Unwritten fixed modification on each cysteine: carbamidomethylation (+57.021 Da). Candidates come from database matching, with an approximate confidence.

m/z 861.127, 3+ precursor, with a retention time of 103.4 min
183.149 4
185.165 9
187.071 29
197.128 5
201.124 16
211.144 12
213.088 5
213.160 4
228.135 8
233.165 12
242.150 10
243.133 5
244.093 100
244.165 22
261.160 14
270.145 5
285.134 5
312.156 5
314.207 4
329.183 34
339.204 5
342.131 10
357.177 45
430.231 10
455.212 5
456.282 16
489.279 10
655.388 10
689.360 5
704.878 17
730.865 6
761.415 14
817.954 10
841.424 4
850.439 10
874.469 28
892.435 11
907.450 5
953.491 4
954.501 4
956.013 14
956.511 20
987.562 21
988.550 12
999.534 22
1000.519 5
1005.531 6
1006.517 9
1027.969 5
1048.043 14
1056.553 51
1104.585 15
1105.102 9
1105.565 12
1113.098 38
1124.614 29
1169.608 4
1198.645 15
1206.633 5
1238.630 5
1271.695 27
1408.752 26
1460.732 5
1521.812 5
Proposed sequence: DAGLLNSFELLHFHLGSQISNIR - 0.99
Theoretical neutral mass: 2580.3449 Da | Matched intensity: 67% | Backbone bonds with an ion: 14 of 22 | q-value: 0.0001 | Taxon: Myxococcus xanthus | Neutral mass: 2580.359 Da
Fragment ions: b2 187.07 | int IS 201.12 | int LN 228.14 | int QI 242.15 | int EL 243.13 | b3 244.09 | int HF 285.13 | a4 329.18 | b4 357.18 | y4 489.28 | y12²⁺ 704.88 | y13²⁺ 761.42 | y14²⁺ 817.95 | y8 874.47 | y16²⁺ 956.01 | y16²⁺ M+1 956.51 | y9 987.56 | y17²⁺ 999.53 | y18-NH3²⁺ 1048.04 | y18²⁺ 1056.55 | y19-NH3²⁺ 1104.59 | y19²⁺ 1113.10 | y10 1124.61 | y11 1271.70 | y12 1408.75 | y13 1521.81

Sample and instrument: The sample material stems from Myxococcus xanthus DK 1622. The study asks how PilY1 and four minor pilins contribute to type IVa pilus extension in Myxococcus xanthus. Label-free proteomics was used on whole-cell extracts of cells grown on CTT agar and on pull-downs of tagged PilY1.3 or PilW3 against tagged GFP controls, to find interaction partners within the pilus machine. Cells lysed in 2% SLS at 95 °C, reduced (TCEP), alkylated (iodoacetamide), acetone precipitated, trypsin digested, C18 desalted; nanoLC C18 120 min gradient on Q Exactive Plus, data-dependent MS/MS, label-free quantification (iBAQ). The proteins were cleaved with trypsin.